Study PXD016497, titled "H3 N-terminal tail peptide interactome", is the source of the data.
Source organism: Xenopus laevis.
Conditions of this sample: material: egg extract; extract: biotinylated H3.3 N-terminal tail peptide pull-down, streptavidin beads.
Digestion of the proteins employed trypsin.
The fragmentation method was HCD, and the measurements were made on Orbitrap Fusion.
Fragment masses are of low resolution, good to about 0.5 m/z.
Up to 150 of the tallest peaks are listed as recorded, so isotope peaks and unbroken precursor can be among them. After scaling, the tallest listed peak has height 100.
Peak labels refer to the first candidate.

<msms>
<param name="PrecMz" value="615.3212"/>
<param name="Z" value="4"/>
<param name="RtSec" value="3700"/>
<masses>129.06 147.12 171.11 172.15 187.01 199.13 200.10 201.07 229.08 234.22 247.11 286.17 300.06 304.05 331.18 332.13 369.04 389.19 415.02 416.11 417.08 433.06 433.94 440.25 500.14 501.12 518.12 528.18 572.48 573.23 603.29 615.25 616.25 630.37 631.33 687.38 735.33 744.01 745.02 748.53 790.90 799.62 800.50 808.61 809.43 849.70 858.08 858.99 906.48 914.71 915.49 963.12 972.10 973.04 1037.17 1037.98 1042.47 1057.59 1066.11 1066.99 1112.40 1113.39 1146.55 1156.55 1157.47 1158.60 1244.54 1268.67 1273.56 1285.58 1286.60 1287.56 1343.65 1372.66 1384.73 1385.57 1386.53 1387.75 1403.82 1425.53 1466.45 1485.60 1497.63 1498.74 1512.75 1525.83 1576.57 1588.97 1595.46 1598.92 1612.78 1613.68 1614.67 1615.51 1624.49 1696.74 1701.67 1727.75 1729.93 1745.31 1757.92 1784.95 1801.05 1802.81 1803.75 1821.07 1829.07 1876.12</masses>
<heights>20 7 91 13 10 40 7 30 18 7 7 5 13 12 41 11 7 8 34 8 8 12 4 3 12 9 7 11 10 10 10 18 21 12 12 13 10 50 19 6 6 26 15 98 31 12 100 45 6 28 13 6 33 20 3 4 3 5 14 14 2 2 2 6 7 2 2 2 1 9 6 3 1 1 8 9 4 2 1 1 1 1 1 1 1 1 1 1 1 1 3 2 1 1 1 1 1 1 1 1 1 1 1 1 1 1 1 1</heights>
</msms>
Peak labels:
- 147.12: y1
- 234.22: y2
- 331.18: y3
- 603.29: y6
- 630.37: y12²⁺
- 1372.66: y13
- 687.38: y13²⁺
- 808.61: y15²⁺
- 858.08: y16²⁺
- 914.71: y17²⁺
- 1037.98: y19²⁺
- 1066.11: y20²⁺
- 199.13: b2
- 631.33: b6
- 1727.75: b16
- 1113.39: b21²⁺
- 1156.55: b22²⁺
- 129.06: y1-H2O
- 171.11: a2
- 300.06: a3
- 572.48: y16³⁺ or y11²⁺
- 744.01: y14²⁺ or b7
- 799.62: y15-H2O²⁺ or y15-NH3²⁺
- 972.10: y18²⁺ or b18²⁺
Match: VVEGMDIVENLDRLGSQSGKPSK (secure)
PTMs: none; Theoretical neutral mass: 2457.2533 Da; Bonds covered: 13 of 22; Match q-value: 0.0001